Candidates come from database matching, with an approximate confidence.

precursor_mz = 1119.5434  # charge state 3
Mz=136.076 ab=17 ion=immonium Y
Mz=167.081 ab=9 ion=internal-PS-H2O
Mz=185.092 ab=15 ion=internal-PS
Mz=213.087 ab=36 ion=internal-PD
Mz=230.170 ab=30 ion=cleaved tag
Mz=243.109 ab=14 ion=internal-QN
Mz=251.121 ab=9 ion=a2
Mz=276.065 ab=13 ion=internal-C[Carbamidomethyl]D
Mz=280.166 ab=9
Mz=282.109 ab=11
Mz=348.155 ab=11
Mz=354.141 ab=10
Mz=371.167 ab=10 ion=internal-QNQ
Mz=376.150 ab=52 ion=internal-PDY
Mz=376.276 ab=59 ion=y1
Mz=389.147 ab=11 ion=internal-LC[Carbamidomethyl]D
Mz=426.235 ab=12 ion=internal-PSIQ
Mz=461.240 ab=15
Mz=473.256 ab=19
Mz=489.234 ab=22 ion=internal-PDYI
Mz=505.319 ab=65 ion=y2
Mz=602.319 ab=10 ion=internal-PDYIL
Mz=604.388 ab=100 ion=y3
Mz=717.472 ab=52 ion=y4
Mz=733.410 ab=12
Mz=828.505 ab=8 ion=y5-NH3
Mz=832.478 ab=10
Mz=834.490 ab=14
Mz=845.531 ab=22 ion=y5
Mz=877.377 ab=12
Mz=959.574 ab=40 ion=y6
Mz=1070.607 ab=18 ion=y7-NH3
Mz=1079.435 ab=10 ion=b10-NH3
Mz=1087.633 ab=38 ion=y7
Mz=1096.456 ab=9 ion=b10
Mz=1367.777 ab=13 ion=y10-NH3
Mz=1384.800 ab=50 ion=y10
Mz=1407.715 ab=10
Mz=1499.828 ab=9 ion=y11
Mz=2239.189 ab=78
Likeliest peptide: FMNSGQTC[Carbamidomethyl]VAPDYILC[Carbamidomethyl]DPSIQNQIVEK[TMT6plex]
Match probability: 90%
Modified residues: carbamidomethylation on C8, carbamidomethylation on C16 and a TMT 6/10/11-plex tag on K27
Theoretical neutral mass: 3355.6090 Da
Explained intensity: 78%
Cleavages seen: 10 of 26
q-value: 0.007
Source protein: Aldehyde dehydrogenase, dimeric NADP-preferring (ALDH3A1, P30838)
Position in protein: 237-263
Taxon: Homo sapiens
Measured neutral mass: 3355.608 Da
Residues the ladder does not order: F1-A10, P11-C16, P18-I20

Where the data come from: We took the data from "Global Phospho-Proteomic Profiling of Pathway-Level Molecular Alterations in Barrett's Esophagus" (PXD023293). Sample from Homo sapiens. Recorded for this sample: material: esophageal biopsy; multiplexed: Barrett's esophagus, paired adjacent normal and non-Barrett's control biopsies. Cleaved with trypsin. Data were collected on Q Exactive HF-X. Processing: isotope clusters collapsed and converted to charge 1; other peaks left as measured.